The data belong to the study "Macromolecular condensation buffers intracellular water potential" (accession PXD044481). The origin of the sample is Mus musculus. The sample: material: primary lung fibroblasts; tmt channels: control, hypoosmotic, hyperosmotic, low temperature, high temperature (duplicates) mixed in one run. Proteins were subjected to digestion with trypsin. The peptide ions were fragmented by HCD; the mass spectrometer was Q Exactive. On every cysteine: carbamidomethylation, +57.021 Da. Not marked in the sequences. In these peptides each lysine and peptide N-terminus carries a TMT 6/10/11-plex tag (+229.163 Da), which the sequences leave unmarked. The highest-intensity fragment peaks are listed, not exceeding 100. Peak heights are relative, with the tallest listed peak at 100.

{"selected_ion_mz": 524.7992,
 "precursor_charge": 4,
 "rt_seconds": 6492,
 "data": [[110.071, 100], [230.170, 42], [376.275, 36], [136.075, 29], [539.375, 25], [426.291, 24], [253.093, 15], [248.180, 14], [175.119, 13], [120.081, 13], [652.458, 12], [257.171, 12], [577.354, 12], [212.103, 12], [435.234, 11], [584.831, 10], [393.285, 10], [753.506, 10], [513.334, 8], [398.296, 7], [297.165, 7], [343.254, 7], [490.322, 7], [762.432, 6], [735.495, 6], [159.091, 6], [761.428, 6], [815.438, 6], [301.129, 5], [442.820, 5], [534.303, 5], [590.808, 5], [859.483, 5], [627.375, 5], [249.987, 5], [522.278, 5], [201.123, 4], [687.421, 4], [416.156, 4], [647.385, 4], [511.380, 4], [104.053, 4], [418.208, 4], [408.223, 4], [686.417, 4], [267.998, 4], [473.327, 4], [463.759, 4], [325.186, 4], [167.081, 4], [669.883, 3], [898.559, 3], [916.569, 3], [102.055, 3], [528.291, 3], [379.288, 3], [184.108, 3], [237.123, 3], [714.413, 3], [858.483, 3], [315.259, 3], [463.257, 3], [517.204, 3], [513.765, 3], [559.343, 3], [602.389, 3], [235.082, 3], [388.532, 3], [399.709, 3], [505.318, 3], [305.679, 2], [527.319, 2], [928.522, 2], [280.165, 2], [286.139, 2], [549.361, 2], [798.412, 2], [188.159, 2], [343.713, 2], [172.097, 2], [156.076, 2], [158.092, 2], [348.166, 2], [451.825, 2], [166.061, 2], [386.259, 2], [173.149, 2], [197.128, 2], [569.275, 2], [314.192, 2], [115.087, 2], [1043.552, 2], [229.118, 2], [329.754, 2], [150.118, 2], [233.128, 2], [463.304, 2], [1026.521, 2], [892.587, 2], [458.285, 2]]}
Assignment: PVILTYHDIGMNHK (0.99)
Chemical formula: C90[13C]8H156N22[15N]2O24S
Monoisotopic mass: 2095.1654 Da
Precursor error: +1.1 ppm
From protein: Protein NDRG1 (Ndrg1, Q62433)
Protein positions: 57-70
Organism: Mus musculus
Observed mass: 2095.168 Da
Residues the ladder does not order: P1-V2
Annotation:
104.053,imm. M
110.071,imm. H
136.075,imm. Y
201.123,int DI-CO
229.118,int DI
230.170,tag ion
253.093,int HD
257.171,y2++
286.139,int DIG
301.129,int YH
305.679,y3-NH3++
314.192,y3++
376.275,y1
398.296,a2
399.709,y5-NH3++
408.223,y5++
416.156,int YHD
426.291,b2
511.380,a3
513.334,y2
513.765,y7-NH3++
517.204,int TYHD
522.278,y7++
527.319,b7++
539.375,b3
584.831,b8++
590.808,y8++
627.375,y3
652.458,b4
669.883,b10++
735.495,b5-H2O
753.506,b5
798.412,y5-NH3
815.438,y5
898.559,b6-H2O
916.569,b6
928.522,y6
1026.521,y7-NH3
1043.552,y7